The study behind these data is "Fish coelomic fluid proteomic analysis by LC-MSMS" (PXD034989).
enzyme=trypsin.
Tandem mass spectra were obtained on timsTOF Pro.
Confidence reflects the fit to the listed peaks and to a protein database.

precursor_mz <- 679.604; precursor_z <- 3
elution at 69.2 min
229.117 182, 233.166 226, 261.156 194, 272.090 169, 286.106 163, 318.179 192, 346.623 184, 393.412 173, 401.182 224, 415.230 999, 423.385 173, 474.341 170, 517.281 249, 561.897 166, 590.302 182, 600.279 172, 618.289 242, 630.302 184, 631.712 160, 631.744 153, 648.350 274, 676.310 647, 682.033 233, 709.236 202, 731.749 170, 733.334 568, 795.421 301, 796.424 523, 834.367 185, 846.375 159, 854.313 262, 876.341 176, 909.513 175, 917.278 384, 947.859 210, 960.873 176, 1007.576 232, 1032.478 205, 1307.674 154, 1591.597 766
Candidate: VWDM[Oxidation]M[Oxidation]ETYDTGC[Carbamidomethyl]TPGGGK 90%
Modified residues: oxidation on M4, oxidation on M5 and carbamidomethylation on C12
Molecular formula: C84H125N21O32S3
Theoretical neutral mass: 2035.7962 Da
Backbone bonds with an ion: 8 of 17
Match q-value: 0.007
Order not shown by the fragments: V1-W2, M4-D9, C12-T13, G16-K18
Interpreted peaks:
- y5+, 415.230
- y7+, 676.310
- y8+, 733.334
- b3+, 401.182
- y3+, 261.156
- y4+, 318.179
- y9+, 834.367
- y16++, 876.341
- y17-NH3++, 960.873